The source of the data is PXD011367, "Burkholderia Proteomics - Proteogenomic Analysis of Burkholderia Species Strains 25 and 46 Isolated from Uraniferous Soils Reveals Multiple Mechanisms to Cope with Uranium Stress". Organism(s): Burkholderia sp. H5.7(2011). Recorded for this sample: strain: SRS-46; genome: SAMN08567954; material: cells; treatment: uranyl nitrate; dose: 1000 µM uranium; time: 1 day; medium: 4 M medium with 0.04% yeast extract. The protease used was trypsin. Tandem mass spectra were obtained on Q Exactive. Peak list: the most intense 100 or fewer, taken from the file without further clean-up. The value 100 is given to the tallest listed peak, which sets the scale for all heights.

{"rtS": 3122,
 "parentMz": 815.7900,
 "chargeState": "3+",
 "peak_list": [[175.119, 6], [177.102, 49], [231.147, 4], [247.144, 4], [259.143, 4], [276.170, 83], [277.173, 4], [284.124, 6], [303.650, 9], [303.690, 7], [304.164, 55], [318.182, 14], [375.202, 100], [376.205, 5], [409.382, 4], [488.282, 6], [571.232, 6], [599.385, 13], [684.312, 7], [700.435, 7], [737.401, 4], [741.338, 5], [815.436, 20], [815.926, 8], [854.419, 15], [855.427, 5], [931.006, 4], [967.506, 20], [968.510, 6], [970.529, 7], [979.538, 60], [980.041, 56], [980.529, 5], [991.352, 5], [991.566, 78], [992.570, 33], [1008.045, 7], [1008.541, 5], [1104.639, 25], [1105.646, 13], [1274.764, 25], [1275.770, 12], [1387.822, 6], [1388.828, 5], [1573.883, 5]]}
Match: (+57.02)-FVALPGETGELGILPGHTPLITR
Confidence: 70%
Ion assignments: y1 (175.119), y2 (276.170), y5 (599.385), y6 (700.435), y9 (991.566), y10 (1104.639), y12 (1274.764), y13 (1387.822), y15 (1573.883), y18^2+ (931.006), y19^2+ (979.538), b2 (304.164), b3 (375.202), b4 (488.282), y2-NH3 (259.143), y19-H2O^2+ (970.529), a1 (177.102), int(PGE) (284.124), int(PGETGE) (571.232), y2 isotope (277.173), b3 isotope (376.205), y19^2+ isotope (980.041), y9 isotope (992.570), y10 isotope (1105.646), y12 isotope (1275.770), y13 isotope (1388.828)